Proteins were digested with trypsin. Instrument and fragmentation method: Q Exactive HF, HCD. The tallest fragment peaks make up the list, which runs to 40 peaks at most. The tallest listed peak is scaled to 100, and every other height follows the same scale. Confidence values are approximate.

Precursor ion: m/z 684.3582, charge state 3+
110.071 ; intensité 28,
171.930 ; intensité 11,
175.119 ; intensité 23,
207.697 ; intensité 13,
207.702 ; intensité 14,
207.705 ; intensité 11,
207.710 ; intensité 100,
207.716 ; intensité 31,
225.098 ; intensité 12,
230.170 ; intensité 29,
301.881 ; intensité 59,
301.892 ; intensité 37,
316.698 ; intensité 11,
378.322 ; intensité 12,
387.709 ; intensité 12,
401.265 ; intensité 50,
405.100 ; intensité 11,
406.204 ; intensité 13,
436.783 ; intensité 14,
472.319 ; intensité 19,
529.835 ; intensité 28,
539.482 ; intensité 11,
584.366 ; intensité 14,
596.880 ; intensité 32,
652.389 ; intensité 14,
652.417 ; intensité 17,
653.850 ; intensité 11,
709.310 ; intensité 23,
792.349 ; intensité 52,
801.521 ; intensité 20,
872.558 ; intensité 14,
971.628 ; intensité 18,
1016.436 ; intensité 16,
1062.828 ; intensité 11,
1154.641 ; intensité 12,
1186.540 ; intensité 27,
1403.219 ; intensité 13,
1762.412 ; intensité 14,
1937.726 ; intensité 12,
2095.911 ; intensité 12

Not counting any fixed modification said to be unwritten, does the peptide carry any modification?
Yes: a TMT 6/10/11-plex tag on the N-terminus, a TMT 6/10/11-plex tag on K1 and oxidation on M8.

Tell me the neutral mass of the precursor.
Neutral mass: 2050.053 Da; formula: (m/z − 1.00728) × 3.

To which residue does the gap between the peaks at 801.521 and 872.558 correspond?
The difference is 71.037, which corresponds to alanine (A), residue mass 71.037.

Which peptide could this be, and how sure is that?
[+229.1629]-K[+229.1629]VDAVSHM[+15.9949]ESSGSSR, 0.99

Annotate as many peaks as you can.
110.071 -> imm(H), 175.119 -> y1, 230.170 -> whole tag, 401.265 -> b3^2, 406.204 -> y4, 436.783 -> b4^2, 529.835 -> b6^2, 709.310 -> y7, 792.349 -> y8-CH4SO, 801.521 -> b3, 872.558 -> b4, 971.628 -> b5, 1016.436 -> y10-CH4SO, 1186.540 -> y12-CH4SO

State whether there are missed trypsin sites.
1: after K1.

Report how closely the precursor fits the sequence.
That is an error of +0.4 ppm, since the calculated m/z is 684.3579.